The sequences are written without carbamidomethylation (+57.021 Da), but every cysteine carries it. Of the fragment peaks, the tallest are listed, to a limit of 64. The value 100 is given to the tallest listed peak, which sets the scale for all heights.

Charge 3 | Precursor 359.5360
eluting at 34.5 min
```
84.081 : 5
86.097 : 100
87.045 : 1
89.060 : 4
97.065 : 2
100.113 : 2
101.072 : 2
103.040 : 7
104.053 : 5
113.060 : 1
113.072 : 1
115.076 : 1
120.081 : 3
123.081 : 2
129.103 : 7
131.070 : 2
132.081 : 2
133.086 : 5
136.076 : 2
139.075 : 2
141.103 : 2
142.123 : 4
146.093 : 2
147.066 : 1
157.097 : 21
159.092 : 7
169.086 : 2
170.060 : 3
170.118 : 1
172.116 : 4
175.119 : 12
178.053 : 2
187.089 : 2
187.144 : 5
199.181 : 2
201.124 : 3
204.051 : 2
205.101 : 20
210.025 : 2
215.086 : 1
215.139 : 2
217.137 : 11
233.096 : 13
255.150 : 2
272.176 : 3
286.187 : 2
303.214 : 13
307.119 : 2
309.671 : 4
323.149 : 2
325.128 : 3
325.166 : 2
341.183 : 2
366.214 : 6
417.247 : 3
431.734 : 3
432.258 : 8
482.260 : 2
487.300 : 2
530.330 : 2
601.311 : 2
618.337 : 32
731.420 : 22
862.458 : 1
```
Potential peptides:
1. ITMIWEKR (99%)
PTMs: none; Calculated monoisotopic mass: 1075.5848 Da; Intensity explained: 67%; Precursor neutral mass: 1075.586 Da; Order not shown by the fragments: none
Identified fragments: y1 = 175.119, y2 = 303.214, y3 = 432.258, y4 = 618.337, y4++ = 309.671, y5 = 731.420, y5++ = 366.214, y6 = 862.458, y6++ = 431.734, y7++ = 482.260, b2 = 215.139, y2-NH3 = 286.187, y4-NH3 = 601.311, a2 = 187.144, internal-TM-CO = 205.101, internal-TM-H2O = 215.086, internal-TM = 233.096, imm(K-NH3) = 84.081, imm(L/I) = 86.097, imm(M) = 104.053, imm(W) = 159.092

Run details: Sample: Arabidopsis thaliana. Experimental condition: strain: Col-0; material: seedlings; time: 2 weeks old. Protein digestion was performed with trypsin. Fragment spectra were generated by HCD and measured on Q Exactive.